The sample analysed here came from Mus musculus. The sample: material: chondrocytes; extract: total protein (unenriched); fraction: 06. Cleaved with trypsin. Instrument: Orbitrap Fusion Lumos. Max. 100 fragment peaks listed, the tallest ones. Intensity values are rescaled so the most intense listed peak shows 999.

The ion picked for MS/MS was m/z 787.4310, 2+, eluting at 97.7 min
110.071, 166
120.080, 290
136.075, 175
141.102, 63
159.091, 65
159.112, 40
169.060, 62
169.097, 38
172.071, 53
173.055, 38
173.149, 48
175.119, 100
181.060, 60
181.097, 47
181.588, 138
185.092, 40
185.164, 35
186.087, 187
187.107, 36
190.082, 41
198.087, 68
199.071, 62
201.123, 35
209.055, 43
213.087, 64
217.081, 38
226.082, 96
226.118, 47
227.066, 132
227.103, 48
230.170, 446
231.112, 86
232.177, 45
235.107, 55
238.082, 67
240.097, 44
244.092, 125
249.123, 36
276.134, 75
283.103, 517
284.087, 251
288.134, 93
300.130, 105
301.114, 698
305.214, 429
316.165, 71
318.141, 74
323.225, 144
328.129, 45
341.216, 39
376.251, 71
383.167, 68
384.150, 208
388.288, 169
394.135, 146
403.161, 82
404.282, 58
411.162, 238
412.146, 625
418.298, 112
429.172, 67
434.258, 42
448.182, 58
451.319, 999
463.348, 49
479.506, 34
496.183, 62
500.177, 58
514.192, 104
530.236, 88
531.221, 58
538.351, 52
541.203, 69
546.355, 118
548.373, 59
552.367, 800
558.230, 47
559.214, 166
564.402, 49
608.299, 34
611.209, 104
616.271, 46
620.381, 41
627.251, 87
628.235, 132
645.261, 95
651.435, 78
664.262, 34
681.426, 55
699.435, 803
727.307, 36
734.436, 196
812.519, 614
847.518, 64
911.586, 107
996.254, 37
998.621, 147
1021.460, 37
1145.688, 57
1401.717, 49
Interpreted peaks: y1 +K[+304.2071] (451.319); y2 +T (552.367); y3 +F (699.435); y4 +L (812.519); y5 +V (911.586); y6 +S (998.621); y7 +F (1145.688); b2 +QD (244.092); b3 +G (301.114); b4 +Q (429.172); y3-H2O (681.426); b2-H2O (226.082); b2-NH3 (227.066); b3-H2O (283.103); b3-NH3 (284.087); b4-H2O (411.162); b4-NH3 (412.146); b5-H2O (558.230); b5-NH3 (559.214); b6-H2O (645.261); int(SV-CO) (159.112); int(SV-H2O) (169.097); int(DG) (173.055); int(GQ) (186.087); int(SV) (187.107); int(FT-H2O) (231.112); int(FS) (235.107); int(FT) (249.123); int(QF) (276.134); int(DGQF) (448.182); imm(F) (120.080); intact tag (305.214)
Peptide matches:
  QDGQFSVLFTK[+304.2071] (confidence 99%)
Elemental formula: C66[13C]7H113N15[15N]2O21; Precursor mass error: +0.1 ppm; Protein: Alpha-2-HS-glycoprotein (AHSG, P12763); Protein positions: 121-131; Organism: Bos taurus; Order not shown by the fragments: Q1-D2